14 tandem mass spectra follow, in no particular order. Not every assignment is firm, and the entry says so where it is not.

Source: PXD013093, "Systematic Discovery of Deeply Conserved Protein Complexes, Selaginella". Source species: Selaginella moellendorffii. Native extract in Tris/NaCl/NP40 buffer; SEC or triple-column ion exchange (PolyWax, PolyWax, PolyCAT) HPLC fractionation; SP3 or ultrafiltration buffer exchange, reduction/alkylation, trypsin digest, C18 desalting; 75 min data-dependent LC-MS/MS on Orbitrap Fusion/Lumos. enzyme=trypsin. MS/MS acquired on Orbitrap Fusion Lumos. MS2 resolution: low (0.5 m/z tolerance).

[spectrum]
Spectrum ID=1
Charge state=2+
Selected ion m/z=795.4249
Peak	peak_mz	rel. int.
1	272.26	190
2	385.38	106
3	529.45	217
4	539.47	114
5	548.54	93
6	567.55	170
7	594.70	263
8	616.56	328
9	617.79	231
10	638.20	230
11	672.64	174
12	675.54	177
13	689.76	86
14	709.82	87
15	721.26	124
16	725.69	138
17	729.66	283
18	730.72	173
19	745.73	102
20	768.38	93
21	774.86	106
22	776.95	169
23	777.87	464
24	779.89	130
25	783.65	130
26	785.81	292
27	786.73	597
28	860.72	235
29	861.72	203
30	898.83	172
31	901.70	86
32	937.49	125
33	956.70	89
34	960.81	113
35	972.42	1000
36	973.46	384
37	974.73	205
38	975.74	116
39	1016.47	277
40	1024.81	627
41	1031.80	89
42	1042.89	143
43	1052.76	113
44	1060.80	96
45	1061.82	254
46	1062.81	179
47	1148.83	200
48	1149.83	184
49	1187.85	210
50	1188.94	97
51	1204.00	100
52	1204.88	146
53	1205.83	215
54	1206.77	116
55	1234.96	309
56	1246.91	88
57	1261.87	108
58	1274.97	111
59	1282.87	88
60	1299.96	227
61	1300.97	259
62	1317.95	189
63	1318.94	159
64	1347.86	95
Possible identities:
1) VLDLSSNMLSGSIPR as its M+1 isotope	near certain, 99%
What each peak is:
- 272.26: y2
- 385.38: y3
- 529.45: y5
- 616.56: y6
- 729.66: y7 or b7
- 745.73: y14++
- 860.72: y8 or b8
- 956.70: b9-NH3 or y9-H2O
- 974.73: y9
- 975.74: y9 iso1
- 1042.89: b10-H2O
- 1060.80: b10
- 1061.82: y10
- 1062.81: y10 iso1
- 1148.83: y11
- 1187.85: b12-NH3
- 1188.94: b12-NH3 iso1
- 1204.88: b12
- 1261.87: y12
- 1299.96: b13-H2O
- 1317.95: b13
- 1318.94: b13 iso1

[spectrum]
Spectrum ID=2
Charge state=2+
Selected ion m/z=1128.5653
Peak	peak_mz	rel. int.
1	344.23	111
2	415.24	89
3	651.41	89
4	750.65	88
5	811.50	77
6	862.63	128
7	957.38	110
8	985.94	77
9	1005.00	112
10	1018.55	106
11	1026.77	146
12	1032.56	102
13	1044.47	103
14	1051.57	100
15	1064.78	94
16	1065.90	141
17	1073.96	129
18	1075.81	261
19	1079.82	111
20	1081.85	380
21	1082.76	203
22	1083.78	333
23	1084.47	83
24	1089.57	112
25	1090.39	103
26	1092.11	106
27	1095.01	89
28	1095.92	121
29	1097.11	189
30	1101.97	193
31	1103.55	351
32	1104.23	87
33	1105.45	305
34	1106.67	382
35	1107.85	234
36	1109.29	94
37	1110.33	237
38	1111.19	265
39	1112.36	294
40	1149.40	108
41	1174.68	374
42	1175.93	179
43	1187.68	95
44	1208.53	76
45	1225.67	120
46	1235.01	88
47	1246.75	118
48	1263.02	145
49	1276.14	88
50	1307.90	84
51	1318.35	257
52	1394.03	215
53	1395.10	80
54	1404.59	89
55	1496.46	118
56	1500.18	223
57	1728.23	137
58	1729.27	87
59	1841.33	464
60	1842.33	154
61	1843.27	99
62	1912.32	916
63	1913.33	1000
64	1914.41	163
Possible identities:
1) VASSQSSSKPSQPEVEVLAPNN as its M+1 isotope	likely, 75%
What each peak is:
- 344.23: y3
- 750.65: b15++
- 862.63: b9
- 1064.78: y10-NH3
- 1081.85: y10
- 1082.76: y10 iso1
- 1174.68: b12
- 1394.03: y13
- 1395.10: y13 iso1
- 1500.18: b15
- 1728.23: b17
- 1729.27: b17 iso1
- 1841.33: b18
- 1842.33: b18 iso1
- 1912.32: b19
- 1913.33: b19 iso1

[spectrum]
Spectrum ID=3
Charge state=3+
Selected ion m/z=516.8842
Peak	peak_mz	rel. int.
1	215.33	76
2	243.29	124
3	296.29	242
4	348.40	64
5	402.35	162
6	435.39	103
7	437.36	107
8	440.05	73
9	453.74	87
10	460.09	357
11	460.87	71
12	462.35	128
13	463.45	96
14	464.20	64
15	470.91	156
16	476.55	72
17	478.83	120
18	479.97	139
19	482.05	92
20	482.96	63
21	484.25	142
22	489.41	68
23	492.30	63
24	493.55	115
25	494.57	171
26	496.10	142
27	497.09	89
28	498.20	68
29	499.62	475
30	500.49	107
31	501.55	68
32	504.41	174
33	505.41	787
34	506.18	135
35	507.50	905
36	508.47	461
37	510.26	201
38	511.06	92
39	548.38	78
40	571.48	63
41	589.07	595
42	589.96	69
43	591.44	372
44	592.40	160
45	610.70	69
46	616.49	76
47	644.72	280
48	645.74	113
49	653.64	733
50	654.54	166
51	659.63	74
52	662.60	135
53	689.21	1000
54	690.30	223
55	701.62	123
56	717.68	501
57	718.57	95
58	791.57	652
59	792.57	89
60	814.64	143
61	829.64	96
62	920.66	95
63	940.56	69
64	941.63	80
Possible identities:
1) NGAEYHGN(deam)NPEMSK	toss-up, 40%
2) NGAEYHGNN(deam)PEMSK	toss-up, 40%
What each peak is, assuming the first:
- 243.29: b3
- 296.29: y5++
- 460.09: y12+++
- 470.91: b9-H2O++
- 479.97: b9++
- 507.50: y9++
- 589.07: y10++
- 591.44: y5
- 592.40: y5 iso1
- 653.64: y11++
- 689.21: y12++
- 701.62: b13++
- 717.68: y13++

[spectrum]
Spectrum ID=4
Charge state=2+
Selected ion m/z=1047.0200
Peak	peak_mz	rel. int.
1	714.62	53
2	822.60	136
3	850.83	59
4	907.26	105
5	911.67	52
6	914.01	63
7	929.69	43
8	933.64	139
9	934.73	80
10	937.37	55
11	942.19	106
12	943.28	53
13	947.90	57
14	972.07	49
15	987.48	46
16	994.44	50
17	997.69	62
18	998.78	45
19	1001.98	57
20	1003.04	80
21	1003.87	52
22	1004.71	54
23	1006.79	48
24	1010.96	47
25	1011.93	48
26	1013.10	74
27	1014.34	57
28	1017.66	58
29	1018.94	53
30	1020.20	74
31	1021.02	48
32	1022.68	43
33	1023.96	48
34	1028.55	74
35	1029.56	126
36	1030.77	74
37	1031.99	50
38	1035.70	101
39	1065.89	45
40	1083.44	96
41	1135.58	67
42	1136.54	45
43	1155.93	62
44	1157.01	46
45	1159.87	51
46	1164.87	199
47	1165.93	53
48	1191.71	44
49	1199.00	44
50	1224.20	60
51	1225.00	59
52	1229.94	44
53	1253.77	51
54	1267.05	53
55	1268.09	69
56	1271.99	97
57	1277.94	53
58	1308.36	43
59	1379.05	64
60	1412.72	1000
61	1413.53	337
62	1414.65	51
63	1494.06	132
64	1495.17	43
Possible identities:
1) TLQASVDTIENVW(kyn)LEEGGK	long shot, 30%
What each peak is:
- 822.60: y7
- 911.67: b9-H2O
- 929.69: b9
- 1035.70: y9
- 1155.93: b11-NH3
- 1157.01: b11-NH3 iso1
- 1164.87: y10
- 1165.93: y10 iso1
- 1271.99: b12
- 1277.94: y11
- 1379.05: y12
- 1494.06: y13
- 1495.17: y13 iso1

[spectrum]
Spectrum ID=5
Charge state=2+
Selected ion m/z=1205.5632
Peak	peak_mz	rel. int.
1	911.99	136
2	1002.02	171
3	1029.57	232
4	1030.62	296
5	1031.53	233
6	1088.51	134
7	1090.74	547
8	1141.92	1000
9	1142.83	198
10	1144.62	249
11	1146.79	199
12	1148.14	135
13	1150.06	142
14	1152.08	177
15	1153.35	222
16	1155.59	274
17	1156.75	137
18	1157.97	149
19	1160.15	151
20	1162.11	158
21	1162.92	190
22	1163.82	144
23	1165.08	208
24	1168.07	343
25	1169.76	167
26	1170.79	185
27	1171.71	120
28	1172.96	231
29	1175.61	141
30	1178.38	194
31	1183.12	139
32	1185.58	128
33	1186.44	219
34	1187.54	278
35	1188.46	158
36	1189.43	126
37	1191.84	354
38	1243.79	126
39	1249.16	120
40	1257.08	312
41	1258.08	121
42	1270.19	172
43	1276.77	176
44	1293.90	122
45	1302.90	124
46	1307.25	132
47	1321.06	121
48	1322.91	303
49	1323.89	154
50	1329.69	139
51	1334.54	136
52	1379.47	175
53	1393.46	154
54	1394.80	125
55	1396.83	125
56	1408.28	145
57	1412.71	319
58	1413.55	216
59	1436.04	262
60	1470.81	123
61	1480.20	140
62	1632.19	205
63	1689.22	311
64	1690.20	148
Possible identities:
1) WDTVGYGPVLMTPSFHPGQYAS	toss-up, 50%
What each peak is:
- 1090.74: y10
- 1191.84: y11
- 1302.90: b12-H2O
- 1321.06: b12
- 1322.91: y12
- 1323.89: y12 iso1
- 1436.04: y13
- 1632.19: y15
- 1689.22: y16
- 1690.20: y16 iso1

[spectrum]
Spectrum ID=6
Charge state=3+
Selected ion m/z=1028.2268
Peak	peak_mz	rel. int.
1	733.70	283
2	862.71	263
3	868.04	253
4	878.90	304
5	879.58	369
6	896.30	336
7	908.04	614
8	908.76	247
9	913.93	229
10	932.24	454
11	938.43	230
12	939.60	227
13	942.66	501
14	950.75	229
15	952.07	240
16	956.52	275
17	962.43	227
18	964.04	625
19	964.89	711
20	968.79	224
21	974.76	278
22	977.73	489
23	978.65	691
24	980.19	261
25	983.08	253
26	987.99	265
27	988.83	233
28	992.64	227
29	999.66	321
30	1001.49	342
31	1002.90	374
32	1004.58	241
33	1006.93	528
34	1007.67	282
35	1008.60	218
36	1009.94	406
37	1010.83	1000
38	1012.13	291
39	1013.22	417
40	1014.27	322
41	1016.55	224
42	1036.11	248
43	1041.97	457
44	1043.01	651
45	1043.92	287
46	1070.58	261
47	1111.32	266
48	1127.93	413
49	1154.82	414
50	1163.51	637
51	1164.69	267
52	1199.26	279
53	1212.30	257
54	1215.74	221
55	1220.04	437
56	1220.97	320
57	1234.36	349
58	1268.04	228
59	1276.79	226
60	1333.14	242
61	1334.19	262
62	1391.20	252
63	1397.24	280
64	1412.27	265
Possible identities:
1) HAM(ox)EIIHLLTDAN(deam)PIQIIVDAIINSGPR as its M+1 isotope	toss-up, 50%
2) HAM(ox)EIIHLLTDANPIQ(deam)IIVDAIINSGPR as its M+1 isotope	long shot, 15%
3) HAM(ox)EIIHLLTDANPIQIIVDAIINSGPR as its M+2 isotope	long shot, 10%
What each peak is, assuming the first:
- 908.04: b16++
- 942.66: y9
- 964.89: b17++
- 1004.58: y19++
- 1070.58: b19++
- 1154.82: y11
- 1268.04: y12 or b23-H2O++
- 1276.79: b23++
- 1334.19: b24++

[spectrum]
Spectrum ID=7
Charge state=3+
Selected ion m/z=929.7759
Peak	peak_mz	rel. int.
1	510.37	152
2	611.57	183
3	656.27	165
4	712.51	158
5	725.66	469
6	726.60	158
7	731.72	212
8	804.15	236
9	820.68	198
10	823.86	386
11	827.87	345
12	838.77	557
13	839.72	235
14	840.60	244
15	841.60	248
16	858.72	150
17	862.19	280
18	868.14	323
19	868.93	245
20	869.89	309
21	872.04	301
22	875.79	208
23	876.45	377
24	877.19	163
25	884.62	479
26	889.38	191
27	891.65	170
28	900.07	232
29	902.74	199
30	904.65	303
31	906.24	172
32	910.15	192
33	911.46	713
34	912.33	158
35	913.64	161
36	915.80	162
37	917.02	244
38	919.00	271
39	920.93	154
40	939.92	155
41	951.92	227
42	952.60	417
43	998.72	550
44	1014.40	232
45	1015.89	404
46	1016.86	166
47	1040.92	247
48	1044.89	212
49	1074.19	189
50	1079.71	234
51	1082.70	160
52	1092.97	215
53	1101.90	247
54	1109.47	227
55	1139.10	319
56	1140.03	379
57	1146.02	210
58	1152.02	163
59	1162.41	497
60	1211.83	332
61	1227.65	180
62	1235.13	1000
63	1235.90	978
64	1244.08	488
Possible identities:
1) WNPSTLAEVTDDM(ox)VEMILNTYTAR as its M+1 isotope	likely, 70%
2) WNPSTLAEVTDDMVEM(ox)ILNTYTAR as its M+1 isotope	long shot, 25%
What each peak is, assuming the first:
- 510.37: y4
- 611.57: y5
- 725.66: y6
- 726.60: y6 iso1
- 820.68: y7-H2O
- 838.77: y7
- 839.72: y7 iso1
- 951.92: y8
- 998.72: b9
- 1044.89: y18++
- 1082.70: y9
- 1139.10: b20++
- 1152.02: y20++
- 1211.83: y10
- 1244.08: y22++

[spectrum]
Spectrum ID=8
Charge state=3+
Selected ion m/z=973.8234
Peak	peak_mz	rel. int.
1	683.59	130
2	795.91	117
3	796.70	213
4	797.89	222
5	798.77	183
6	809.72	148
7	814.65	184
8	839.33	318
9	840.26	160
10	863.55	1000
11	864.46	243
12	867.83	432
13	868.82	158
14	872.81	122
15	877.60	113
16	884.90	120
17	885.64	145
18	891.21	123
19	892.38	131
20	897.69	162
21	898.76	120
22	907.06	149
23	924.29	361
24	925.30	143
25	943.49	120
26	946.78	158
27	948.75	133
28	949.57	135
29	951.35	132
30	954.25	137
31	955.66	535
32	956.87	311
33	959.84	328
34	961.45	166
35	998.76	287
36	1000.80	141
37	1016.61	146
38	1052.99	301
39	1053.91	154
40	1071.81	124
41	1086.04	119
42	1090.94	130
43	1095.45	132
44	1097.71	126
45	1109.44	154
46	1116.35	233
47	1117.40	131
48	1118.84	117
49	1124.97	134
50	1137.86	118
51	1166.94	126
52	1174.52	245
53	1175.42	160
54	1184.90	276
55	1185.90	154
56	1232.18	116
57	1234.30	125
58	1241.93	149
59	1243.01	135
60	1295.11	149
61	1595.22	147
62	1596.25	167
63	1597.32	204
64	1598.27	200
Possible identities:
1) ATDVALGWSVALGSPFTFVTTLEDEYK as its M+2 isotope	toss-up, 55%
What each peak is:
- 683.59: y5
- 796.70: y6 or b8-H2O
- 814.65: b8
- 839.33: y14++
- 867.83: y15++
- 897.69: y7
- 924.29: y16++
- 959.84: y17++
- 998.76: y8
- 1000.80: b10
- 1052.99: y19++
- 1071.81: b11
- 1097.71: y9
- 1109.44: b22-H2O++
- 1174.52: y21++
- 1184.90: b12
- 1185.90: b12 iso1
- 1241.93: b13
- 1243.01: b13 iso1

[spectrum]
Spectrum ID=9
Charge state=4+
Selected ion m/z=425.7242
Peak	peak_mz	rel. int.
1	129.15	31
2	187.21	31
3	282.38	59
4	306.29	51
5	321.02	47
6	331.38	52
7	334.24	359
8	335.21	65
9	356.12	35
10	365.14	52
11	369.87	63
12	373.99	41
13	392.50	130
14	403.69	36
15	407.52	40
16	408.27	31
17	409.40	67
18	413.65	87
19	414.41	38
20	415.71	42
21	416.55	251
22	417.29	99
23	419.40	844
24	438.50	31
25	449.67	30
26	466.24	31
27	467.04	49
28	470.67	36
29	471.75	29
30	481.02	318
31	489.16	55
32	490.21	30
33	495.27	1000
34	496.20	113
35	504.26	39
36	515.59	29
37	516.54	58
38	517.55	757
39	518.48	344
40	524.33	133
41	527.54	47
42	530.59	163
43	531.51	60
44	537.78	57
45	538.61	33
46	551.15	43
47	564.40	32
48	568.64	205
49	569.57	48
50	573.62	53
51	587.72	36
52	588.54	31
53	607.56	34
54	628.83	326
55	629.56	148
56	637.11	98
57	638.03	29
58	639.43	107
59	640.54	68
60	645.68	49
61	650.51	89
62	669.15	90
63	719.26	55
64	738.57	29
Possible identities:
1) SKPLHFLHVDDFDK as its M+2 isotope	near certain, 99%
What each peak is:
- 392.50: b10+++ or y3-NH3
- 481.02: b8++
- 524.33: y4
- 530.59: b9++
- 568.64: y9++
- 637.11: y10++
- 639.43: y5
- 738.57: y6

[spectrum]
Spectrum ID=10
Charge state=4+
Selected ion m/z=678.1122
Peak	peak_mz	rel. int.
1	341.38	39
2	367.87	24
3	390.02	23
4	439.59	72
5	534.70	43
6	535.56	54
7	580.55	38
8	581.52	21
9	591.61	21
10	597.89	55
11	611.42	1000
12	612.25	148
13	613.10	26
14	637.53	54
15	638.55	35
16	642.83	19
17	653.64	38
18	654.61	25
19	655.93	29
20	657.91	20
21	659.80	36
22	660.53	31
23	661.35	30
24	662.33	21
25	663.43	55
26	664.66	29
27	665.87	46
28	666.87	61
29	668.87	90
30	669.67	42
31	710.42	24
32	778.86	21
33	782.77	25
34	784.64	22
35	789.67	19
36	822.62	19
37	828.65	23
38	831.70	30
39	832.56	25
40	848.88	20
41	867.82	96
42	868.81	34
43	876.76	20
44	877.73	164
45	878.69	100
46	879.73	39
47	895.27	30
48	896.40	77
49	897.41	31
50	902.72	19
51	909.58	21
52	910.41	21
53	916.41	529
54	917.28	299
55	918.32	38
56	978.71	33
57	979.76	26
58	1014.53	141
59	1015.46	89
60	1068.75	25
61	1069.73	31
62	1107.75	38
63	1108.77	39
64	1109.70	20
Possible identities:
1) VRPGAVTPVPPGSSITFGDEHLAQFK as its M+2 isotope	toss-up, 55%
2) VRPGAVTPVPPGSSITFGDEHLAQ(deam)FK as its M+1 isotope	long shot, 15%
What each peak is, assuming the first:
- 611.42: y17+++
- 663.43: b7-H2O
- 867.82: y16++
- 877.73: b9
- 878.69: b9 iso1
- 916.41: y17++

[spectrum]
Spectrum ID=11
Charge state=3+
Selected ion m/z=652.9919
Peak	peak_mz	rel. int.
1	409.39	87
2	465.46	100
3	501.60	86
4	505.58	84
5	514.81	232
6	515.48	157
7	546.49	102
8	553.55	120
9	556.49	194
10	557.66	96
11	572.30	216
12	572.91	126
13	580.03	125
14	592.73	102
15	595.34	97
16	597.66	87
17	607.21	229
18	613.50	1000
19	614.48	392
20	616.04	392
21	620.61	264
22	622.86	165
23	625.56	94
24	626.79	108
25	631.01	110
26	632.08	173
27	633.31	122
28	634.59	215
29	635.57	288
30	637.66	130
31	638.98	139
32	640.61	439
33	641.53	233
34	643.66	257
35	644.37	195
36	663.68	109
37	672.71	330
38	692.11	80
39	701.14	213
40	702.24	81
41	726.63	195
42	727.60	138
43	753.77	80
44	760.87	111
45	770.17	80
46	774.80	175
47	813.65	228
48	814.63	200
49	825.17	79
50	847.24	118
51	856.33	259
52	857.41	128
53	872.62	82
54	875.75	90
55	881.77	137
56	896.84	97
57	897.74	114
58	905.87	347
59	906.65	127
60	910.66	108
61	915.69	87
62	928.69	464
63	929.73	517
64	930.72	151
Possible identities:
1) VDHAFMLDVDSLGFYVK as its M+1 isotope	near certain, 99%
What each peak is:
- 409.39: y3
- 556.49: y4
- 557.66: y4 iso1
- 613.50: y5
- 614.48: y5 iso1
- 616.04: b11++
- 672.71: b12++
- 701.14: b13++
- 726.63: y6
- 774.80: b14++
- 813.65: y7
- 856.33: b15++
- 905.87: b16++
- 928.69: y8

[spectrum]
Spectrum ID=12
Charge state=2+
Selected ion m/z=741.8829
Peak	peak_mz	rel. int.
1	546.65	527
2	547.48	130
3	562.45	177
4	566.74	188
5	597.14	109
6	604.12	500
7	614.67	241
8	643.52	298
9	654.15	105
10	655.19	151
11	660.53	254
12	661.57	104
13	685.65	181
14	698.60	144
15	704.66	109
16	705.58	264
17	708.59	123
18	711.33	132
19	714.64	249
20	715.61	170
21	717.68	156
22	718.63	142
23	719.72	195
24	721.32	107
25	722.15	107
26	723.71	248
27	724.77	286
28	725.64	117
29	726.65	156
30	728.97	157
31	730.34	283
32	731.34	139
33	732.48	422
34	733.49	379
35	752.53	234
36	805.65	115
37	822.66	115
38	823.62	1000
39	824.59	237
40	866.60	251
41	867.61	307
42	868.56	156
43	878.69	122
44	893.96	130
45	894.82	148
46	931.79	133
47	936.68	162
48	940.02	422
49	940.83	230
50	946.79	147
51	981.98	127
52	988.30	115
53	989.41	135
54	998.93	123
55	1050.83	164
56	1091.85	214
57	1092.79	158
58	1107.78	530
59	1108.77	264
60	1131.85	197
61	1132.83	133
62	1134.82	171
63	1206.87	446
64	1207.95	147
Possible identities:
1) LYVGNIAW(kyn)NVDSK	very likely, 85%
What each peak is:
- 547.48: b5
- 562.45: y5
- 604.12: y11++
- 643.52: b6-NH3
- 660.53: b6
- 661.57: b6 iso1
- 685.65: y12++
- 732.48: precursor-H2O++
- 752.53: y6
- 823.62: y7
- 824.59: y7 iso1
- 936.68: y8
- 1050.83: y9
- 1107.78: y10
- 1108.77: y10 iso1
- 1134.82: b10
- 1206.87: y11
- 1207.95: y11 iso1

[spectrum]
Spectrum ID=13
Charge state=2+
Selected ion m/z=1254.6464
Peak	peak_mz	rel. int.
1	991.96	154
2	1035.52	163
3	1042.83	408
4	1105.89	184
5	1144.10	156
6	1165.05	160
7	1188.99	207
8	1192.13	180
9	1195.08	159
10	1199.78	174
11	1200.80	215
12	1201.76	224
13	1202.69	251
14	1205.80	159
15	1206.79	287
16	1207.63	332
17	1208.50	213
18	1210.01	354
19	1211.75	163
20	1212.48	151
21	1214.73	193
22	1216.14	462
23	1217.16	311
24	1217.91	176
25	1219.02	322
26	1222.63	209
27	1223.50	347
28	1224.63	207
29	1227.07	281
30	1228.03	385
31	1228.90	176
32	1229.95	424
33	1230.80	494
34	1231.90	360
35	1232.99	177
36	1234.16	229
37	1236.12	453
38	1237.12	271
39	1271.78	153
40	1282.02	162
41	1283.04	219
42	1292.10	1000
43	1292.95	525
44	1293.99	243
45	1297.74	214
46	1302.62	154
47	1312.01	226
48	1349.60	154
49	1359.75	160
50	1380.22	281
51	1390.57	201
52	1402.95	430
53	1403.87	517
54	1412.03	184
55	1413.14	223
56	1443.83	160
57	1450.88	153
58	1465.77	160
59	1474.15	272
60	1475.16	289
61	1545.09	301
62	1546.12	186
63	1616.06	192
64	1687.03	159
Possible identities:
1) FFVTPASAAAAAGDSTPELISQLDK as its M+1 isotope	toss-up, 50%
What each peak is:
- 1042.83: y9
- 1105.89: b12
- 1230.80: y11
- 1231.90: y11 iso1
- 1402.95: y13
- 1465.77: b16
- 1474.15: y14
- 1475.16: y14 iso1
- 1545.09: y15
- 1546.12: y15 iso1
- 1616.06: y16
- 1687.03: y17

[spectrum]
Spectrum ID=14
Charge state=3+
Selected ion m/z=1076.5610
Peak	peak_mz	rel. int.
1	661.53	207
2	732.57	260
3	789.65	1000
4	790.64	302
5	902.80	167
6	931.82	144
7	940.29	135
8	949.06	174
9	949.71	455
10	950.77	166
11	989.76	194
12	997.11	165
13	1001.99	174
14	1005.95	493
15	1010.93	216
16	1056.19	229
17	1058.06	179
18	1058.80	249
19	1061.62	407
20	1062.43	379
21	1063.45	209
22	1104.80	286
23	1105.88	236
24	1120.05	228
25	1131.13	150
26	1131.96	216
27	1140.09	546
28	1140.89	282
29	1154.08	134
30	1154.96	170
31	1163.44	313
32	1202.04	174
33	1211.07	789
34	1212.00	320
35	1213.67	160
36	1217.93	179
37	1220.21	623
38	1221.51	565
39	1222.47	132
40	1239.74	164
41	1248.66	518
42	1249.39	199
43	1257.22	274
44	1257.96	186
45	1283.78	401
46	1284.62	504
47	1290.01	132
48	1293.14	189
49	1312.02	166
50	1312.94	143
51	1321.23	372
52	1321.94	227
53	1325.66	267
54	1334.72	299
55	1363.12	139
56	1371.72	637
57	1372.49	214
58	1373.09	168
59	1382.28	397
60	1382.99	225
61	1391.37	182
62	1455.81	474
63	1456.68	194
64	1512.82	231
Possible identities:
1) DGSLITGAAYPGHPEFIGLLLDSLGATIEN(deam)GK	likely, 80%
2) DGSLITGAAYPGHPEFIGLLLDSLGATIENGK as its M+1 isotope	long shot, 10%
What each peak is, assuming the first:
- 949.06: b19++
- 1005.95: b20++
- 1120.05: b22++
- 1140.09: y22++
- 1163.44: b23++
- 1221.51: y23++
- 1257.22: y24++
- 1283.78: b26++
- 1293.14: y25++
- 1321.23: y26++
- 1371.72: y27++
- 1512.82: b30++